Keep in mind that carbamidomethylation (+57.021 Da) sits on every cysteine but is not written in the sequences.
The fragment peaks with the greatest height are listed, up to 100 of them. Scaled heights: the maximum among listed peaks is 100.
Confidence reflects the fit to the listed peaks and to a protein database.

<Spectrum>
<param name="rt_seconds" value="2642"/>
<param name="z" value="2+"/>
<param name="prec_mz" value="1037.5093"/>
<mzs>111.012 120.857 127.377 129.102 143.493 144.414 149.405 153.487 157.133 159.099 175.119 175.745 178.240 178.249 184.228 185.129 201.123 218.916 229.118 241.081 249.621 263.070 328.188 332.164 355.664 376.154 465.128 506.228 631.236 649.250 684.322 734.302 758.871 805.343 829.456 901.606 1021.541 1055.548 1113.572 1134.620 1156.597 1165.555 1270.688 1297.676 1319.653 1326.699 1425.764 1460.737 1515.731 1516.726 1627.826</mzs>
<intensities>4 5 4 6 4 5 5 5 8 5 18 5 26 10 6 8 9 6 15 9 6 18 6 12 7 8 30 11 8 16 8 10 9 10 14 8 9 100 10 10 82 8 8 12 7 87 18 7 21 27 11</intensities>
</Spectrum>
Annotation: {"a2": 157.133, "y1": 175.119, "b2": 185.129, "int(M(+15.99)D)": 263.070, "b3": 332.164, "int(IM(+15.99)D)": 376.154, "int(M(+15.99)DSD)": 465.128, "b6-H2O": 631.236, "b6": 649.250, "b7-CH4SO": 684.322, "b8": 805.343, "y7": 829.456, "y9": 1055.548, "y10": 1156.597, "y12": 1326.699, "y13": 1425.764, "y15": 1627.826}
Peptide call: AIM(+15.99)DSDVGITPENNGE(+14.02)LIR
Assignment confidence: 0.80
Other candidates: nothing close

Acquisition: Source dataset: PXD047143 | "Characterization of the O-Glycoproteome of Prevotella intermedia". Species of origin: Prevotella intermedia ATCC 25611 = DSM 20706. Recorded for this sample: strain: ATCC 25611. The digest was prepared with trypsin. Data were collected with HCD fragmentation on Orbitrap Fusion Lumos.